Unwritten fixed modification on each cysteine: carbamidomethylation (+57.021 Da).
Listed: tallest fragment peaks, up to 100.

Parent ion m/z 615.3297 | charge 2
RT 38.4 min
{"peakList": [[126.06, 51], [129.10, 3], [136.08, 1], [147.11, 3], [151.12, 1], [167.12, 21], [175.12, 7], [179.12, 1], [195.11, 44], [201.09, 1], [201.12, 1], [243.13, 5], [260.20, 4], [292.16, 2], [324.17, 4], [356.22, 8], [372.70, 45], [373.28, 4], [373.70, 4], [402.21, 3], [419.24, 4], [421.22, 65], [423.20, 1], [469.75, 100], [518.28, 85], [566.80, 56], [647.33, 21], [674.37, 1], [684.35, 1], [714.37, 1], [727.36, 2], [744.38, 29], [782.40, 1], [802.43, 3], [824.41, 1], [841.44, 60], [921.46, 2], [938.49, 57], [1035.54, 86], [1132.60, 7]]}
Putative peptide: PPPPPPPMPFR (99%)
Elemental formula: C60H88N14O12S
Monoisotopic mass: 1228.6427 Da
Cleavages seen: 8 of 10
From protein: ELL-associated factor 1 (EAF1, Q96JC9)
Position in protein: 136-146
Observed mass: 1228.645 Da
Residues whose order the peaks leave open: P7-M8, P9-F10
Ions assigned: y1 175.12; y3 419.24; y5 647.33; y5(2+) 324.17; y6 744.38; y6(2+) 372.70; y7 841.44; y7(2+) 421.22; y8 938.49; y8(2+) 469.75; y9 1035.54; y9(2+) 518.28; y10 1132.60; y10(2+) 566.80; b2 195.11; b3 292.16; y3-NH3 402.21; y6-NH3 727.36; y7-NH3 824.41; y8-NH3 921.46; a2 167.12; internal PPPM 423.20

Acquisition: Source organism: Homo sapiens. Acquired with HCD fragmentation.